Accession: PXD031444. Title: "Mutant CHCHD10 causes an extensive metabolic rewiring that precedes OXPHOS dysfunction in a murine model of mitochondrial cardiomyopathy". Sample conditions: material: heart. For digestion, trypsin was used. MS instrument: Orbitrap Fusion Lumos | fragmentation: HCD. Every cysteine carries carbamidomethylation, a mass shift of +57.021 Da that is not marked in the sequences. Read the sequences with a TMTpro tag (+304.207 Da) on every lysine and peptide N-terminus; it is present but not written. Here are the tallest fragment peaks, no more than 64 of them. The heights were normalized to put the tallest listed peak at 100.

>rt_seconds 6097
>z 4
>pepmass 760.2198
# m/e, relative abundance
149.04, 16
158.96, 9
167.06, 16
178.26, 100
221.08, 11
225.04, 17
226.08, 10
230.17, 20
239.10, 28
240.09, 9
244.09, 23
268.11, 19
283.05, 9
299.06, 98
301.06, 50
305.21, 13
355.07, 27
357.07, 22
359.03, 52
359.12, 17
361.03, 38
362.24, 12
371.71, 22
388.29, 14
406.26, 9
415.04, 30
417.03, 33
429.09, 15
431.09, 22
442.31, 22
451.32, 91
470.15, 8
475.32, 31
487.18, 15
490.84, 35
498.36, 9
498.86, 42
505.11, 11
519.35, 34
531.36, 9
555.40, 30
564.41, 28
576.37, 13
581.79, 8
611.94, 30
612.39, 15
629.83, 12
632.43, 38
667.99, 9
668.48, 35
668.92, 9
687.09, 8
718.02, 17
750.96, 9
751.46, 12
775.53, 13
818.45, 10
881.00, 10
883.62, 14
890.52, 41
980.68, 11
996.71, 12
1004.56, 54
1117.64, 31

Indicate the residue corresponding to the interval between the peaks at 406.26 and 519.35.
A difference of 113.09 is observed; it matches leucine or isoleucine (L/I), residue mass 113.08.

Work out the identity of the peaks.
305.21 [whole tag] | 359.12 [internal-DQD] | 406.26 [b1] | 442.31 [y2(2+)] | 451.32 [y1] | 487.18 [internal-QDQD] | 498.86 [y3(2+)] | 519.35 [b2] | 555.40 [y4(2+)] | 611.94 [y5(2+)] | 632.43 [b3] | 668.48 [y6(2+)] | 718.02 [y7(2+)] | 775.53 [y8(2+)] | 883.62 [y2] | 890.52 [b5] | 996.71 [y3] | 1004.56 [b6] | 1117.64 [b7]

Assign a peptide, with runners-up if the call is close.
TILEENIQDQDVLLLIKK
How sure: probable

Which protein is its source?
Ubiquitin-associated domain-containing protein 1 (Ubac1, Q8VDI7), residues 77 to 94.